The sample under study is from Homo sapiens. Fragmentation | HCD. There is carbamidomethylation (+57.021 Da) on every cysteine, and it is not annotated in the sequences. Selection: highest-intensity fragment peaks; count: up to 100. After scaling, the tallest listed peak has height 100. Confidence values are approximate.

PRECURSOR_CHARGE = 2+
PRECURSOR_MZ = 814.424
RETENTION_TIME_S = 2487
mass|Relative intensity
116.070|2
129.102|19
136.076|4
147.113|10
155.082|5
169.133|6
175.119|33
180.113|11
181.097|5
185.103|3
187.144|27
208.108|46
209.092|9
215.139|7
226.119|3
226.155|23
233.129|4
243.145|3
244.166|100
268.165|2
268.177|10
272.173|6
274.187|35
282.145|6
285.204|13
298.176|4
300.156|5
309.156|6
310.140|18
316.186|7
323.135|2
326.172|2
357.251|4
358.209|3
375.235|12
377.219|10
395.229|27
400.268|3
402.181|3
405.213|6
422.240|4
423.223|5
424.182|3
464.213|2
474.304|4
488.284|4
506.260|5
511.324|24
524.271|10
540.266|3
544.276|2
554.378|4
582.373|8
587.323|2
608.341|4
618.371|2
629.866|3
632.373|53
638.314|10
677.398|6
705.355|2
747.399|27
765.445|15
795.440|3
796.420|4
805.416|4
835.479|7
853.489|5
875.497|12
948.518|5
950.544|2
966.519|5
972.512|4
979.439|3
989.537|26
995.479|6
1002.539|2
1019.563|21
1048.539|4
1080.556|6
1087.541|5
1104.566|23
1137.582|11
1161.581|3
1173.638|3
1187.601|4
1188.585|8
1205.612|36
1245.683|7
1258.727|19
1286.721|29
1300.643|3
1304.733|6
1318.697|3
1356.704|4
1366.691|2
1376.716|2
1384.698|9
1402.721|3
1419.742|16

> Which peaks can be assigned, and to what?
y1 = 175.119; y2 = 274.187; y3 = 375.235; y4 = 474.304; y6 = 632.373; y7 = 747.399; y8 = 875.497; y9 = 989.537; y10 = 1104.566; y11 = 1205.612; y12 = 1318.697; y13 = 1419.742; b2 = 209.092; b3 = 310.140; b4 = 423.223; b5 = 524.271; y3-NH3 = 358.209; y9-NH3 = 972.512; y10-NH3 = 1087.541; y10-NH3^2 = 544.276; y11-H2O = 1187.601; y11-NH3 = 1188.585; y13-NH3 = 1402.721; b4-H2O = 405.213; b5-H2O = 506.260; b9-NH3 = 979.439; a2 = 181.097; a3 = 282.145; a4 = 395.229; p-H2O^2 = 805.416; int. TIT-H2O = 298.176; int. TIT = 316.186

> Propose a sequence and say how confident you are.
1. [Gln->pyro-Glu]-QPTITDNKDGTVTVR, 0.99

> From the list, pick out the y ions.
y1, y2, y3, y4, y6, y7, y8, y9, y10, y11, y12 and y13.